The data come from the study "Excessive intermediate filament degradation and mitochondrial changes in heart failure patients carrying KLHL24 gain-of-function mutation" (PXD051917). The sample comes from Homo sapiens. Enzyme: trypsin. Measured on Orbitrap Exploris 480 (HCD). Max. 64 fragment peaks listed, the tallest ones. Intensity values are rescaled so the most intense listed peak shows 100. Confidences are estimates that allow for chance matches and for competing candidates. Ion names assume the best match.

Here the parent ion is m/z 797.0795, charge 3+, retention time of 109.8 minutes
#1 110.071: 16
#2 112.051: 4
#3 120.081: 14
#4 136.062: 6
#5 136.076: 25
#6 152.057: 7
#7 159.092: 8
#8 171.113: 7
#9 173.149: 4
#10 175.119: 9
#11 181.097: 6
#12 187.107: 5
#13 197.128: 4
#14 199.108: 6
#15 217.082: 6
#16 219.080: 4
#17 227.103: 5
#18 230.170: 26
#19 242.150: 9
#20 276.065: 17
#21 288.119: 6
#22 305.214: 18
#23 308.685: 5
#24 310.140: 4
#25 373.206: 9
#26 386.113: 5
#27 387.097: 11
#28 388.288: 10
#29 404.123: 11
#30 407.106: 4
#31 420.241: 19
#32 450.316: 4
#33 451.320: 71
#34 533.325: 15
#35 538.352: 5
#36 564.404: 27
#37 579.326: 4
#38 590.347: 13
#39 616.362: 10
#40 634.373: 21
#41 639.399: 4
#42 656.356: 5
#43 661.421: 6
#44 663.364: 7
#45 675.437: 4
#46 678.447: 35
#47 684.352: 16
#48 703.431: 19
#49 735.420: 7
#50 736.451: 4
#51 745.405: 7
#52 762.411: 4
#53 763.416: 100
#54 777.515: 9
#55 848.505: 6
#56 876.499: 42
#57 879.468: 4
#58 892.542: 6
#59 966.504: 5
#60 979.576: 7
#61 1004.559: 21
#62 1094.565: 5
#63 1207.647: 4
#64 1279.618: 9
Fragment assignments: y1 = 451.320, y2 = 564.404, y3 = 678.447, y4 = 777.515, y5 = 892.542, y6 = 979.576, b1 = 420.241, b2 = 533.325, b3 = 634.373, b4 = 763.416, b5 = 876.499, b6 = 1004.559, b8 = 1279.618, y3-NH3 = 661.421, b3-H2O = 616.362, b4-H2O = 745.405, a4 = 735.420, a5 = 848.505, internal MS = 219.080, internal IQ = 242.150, internal C[+57.0215]D = 276.065, internal QC[+57.0215]D = 404.123, internal C[+57.0215]DM = 407.106, tag ion = 305.214
Proposed peptide: [+304.2071]-DLTEIQC[+57.0215]DMSDVNLK[+304.2071]
Probability: 0.99
PTMs: a TMTpro tag on the N-terminus, carbamidomethylation on C7 and a TMTpro tag on K15
Formula: C88[13C]14H171N21[15N]4O35S2
Monoisotopic mass: 2388.2162 Da
Share of listed intensity explained: 60%
Backbone bonds with an ion: 13 of 14
Protein match: Microtubule-actin cross-linking factor 1, isoforms 1/2/3/4/5 (MACF1, Q9UPN3)
Location: 4431-4445
Order not shown by the fragments: C7-D8
Likely interfering peptide: [+304.2071]-DLGLPTEAYISVEEVHDDGTPTSK[+304.2071]/4 at m/z 796.17, with y2 = 538.352, b3 = 590.347, y3 = 639.399, b4 = 703.431, y4 = 736.451